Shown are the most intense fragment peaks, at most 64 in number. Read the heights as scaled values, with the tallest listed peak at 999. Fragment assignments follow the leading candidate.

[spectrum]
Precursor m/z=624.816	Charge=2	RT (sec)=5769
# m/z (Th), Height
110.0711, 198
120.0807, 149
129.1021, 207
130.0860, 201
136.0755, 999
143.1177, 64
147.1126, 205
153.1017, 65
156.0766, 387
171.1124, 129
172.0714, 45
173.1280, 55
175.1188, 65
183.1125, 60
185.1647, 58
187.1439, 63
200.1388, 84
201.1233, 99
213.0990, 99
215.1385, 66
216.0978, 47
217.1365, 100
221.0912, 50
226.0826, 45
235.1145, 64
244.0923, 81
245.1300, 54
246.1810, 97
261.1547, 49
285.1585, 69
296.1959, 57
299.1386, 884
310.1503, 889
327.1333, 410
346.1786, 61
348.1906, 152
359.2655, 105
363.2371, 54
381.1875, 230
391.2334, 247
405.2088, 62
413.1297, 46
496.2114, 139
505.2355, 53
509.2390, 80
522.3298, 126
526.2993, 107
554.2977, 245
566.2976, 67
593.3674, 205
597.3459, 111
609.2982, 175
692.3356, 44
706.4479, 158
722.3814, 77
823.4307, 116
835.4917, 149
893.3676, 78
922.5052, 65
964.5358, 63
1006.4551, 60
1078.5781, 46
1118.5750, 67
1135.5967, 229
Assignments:
156.0766 y1
213.0990 y2
310.1503 y3
381.1875 y4
496.2114 y5
609.2982 y6
722.3814 y7
823.4307 y8
922.5052 y9
327.1333 b2
509.2390 b4-H2O
299.1386 a2
173.1280 internal VT-CO
183.1125 internal VT-H2O
187.1439 internal TI-CO
201.1233 internal VT
215.1385 internal TI
110.0711 H immonium
136.0755 Y immonium
Top candidate: YYVTIIDAPGH
Confidence: confident
Other possibilities: none close
PTMs: none; Theoretical neutral mass: 1247.6186 Da; Explained intensity: 53%; Bond coverage: 9 of 10; Residues the ladder does not order: none

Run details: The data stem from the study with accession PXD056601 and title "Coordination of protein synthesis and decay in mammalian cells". Origin (species): Mus musculus. Protein digestion was performed with trypsin. MS2 spectra: HCD, acquired on Orbitrap Exploris 480.